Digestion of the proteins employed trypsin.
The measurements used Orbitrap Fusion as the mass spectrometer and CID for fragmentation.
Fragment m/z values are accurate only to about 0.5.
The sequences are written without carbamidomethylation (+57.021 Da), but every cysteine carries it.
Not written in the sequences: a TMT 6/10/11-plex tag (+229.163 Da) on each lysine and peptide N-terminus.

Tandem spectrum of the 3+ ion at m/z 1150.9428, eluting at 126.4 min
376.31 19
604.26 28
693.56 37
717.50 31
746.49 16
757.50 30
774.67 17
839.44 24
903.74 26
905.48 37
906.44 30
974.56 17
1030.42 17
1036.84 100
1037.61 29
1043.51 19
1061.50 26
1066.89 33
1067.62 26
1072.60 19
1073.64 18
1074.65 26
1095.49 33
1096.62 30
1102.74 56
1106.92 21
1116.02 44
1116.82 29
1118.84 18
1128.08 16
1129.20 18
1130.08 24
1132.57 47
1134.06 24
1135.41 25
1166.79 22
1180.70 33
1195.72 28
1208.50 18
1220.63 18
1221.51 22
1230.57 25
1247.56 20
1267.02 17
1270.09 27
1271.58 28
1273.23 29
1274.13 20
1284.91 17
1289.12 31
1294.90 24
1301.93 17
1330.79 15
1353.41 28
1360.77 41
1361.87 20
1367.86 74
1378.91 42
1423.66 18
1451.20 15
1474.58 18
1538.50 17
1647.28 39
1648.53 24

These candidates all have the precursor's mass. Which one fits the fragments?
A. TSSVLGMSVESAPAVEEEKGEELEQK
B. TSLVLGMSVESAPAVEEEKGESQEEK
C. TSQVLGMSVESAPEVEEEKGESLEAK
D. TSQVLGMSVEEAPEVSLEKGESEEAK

Option A: TSSVLGMSVESAPAVEEEKGEELEQK.

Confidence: 99%
Annotation:
| m/z | ion |
|---|---|
| 1036.84 | y14++ |
| 1367.86 | y21++ |
| 1116.02 | y16++ |
| 1378.91 | b12 |
| 1360.77 | b12-H2O |
| 905.48 | b7 |
| 1180.70 | y17++ |
| 717.50 | b5 |
| 1289.12 | b21++ |
| 1353.41 | b22++ |
| 1195.72 | b19++ |
| 604.26 | b4 |
| 1061.50 | y7 |
| 903.74 | y11++ |
| 1230.57 | y18++ |
| 1361.87 | b12-H2O isotope |
| 1043.51 | y7-H2O |
| 376.31 | y1 |
| 1072.60 | y15++ |
| 1474.58 | b24++ |
| 1220.63 | b10 |
| 1538.50 | b25++ |
| 974.56 | b8-H2O |
| 746.49 | y4 |